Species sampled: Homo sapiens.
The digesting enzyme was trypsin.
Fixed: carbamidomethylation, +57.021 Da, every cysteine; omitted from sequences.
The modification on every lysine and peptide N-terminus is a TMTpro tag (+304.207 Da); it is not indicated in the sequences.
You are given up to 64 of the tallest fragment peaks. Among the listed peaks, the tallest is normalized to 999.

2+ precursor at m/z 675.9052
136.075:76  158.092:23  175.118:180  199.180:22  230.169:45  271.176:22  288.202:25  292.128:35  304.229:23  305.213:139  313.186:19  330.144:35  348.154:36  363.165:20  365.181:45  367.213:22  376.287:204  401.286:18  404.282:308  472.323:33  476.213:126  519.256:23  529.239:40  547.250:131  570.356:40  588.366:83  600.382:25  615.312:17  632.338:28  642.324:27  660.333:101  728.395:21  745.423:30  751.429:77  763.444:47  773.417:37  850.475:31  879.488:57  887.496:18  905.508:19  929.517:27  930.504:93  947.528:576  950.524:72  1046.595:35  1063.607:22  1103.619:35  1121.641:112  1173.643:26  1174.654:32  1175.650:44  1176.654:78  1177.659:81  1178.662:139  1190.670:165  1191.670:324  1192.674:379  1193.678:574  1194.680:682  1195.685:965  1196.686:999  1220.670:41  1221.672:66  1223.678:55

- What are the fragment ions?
  175.118 is y1 +R, 288.202 is y2 +L, 401.286 is y3 +L, 472.323 is y4 +A, 600.382 is y5 +Q, 763.444 is y6 +Y, 850.475 is y7 +S, 947.528 is y8 +P, 404.282 is b1 +V, 588.366 is b3 +PS, 751.429 is b4 +Y, 879.488 is b5 +Q, 950.524 is b6 +A, 1063.607 is b7 +L, 158.092 is y1-NH3, 271.176 is y2-NH3, 929.517 is y8-H2O, 930.504 is y8-NH3, 570.356 is b3-H2O, 376.287 is a1, 313.186 is QAL internal, 330.144 is PSY-H2O internal, 348.154 is PSY internal, 363.165 is YQA internal, 476.213 is PSYQ internal, 547.250 is PSYQA internal, 660.333 is PSYQAL internal, 136.075 is imm(Y), 305.213 is intact tag

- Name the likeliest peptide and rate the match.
  #1 VPSYQALLR (prob. 99%)

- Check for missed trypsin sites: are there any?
  No.

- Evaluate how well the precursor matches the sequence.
  We calculate m/z 675.9069, so the error is -2.5 ppm.

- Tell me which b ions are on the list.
  b1, b3, b4, b5, b6 and b7.